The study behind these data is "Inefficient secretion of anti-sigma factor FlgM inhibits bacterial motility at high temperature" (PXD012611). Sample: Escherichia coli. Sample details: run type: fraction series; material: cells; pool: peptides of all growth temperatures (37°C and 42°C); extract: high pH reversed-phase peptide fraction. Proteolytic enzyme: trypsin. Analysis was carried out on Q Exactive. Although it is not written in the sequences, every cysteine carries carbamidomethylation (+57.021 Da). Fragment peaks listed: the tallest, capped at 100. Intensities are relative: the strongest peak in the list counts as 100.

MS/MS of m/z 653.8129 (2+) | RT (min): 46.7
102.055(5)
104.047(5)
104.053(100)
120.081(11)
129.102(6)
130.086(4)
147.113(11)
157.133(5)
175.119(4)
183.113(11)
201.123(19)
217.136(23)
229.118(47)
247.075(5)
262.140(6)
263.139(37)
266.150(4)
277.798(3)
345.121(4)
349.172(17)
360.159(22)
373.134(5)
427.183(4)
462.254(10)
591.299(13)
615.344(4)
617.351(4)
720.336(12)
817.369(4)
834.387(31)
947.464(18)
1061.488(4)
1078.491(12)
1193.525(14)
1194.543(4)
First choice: LDMLNEELSDK
Match confidence: secure
Modifications: none
Molecular formula: C54H91N13O22S
Error: -0.8 ppm
Protein match: Chaperone protein ClpB (clpB, P63285)
Organism: Escherichia coli
Neutral mass: 1305.611 Da
Residues the ladder does not order: none
Matched peaks: [(102.055, "imm. E"), (104.053, "imm. M"), (129.102, "y1-H2O"), (130.086, "y1-NH3"), (147.113, "y1"), (201.123, "a2"), (229.118, "b2"), (247.075, "int(DM)"), (262.140, "y2"), (349.172, "y3"), (360.159, "b3"), (373.134, "int(NEE)"), (462.254, "y4"), (591.299, "y5"), (720.336, "y6"), (817.369, "y7-NH3"), (834.387, "y7"), (947.464, "y8"), (1061.488, "y9-NH3"), (1078.491, "y9"), (1193.525, "y10")]